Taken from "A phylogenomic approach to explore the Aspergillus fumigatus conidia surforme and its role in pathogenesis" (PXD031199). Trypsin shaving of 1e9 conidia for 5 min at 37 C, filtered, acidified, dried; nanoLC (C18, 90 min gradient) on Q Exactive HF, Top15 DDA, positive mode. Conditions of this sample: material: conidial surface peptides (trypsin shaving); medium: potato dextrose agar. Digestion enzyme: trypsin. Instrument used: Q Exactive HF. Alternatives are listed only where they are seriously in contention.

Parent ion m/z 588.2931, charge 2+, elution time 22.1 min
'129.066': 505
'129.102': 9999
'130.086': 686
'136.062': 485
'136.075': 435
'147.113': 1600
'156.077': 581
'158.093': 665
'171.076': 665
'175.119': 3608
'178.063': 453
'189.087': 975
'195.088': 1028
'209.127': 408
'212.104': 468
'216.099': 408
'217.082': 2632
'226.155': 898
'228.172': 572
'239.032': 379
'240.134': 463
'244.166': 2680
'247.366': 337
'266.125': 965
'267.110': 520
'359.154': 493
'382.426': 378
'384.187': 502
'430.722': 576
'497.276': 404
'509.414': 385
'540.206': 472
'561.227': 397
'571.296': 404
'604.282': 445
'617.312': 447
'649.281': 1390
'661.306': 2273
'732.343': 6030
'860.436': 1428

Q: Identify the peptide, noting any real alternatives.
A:
1) TDVKAGHYER (0.99)

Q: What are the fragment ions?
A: y1 = 175.119; y4 = 604.282; y5 = 661.306; y6 = 732.343; y7 = 860.436; y7++ = 430.722; b2 = 217.082; y1-NH3 = 158.093; b5-H2O = 497.276; a2 = 189.087; int(AG) = 129.066; int(GH) = 195.088; int(VK) = 228.172; int(AGH) = 266.125; imm(Y) = 136.075

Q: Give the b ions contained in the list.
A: b2.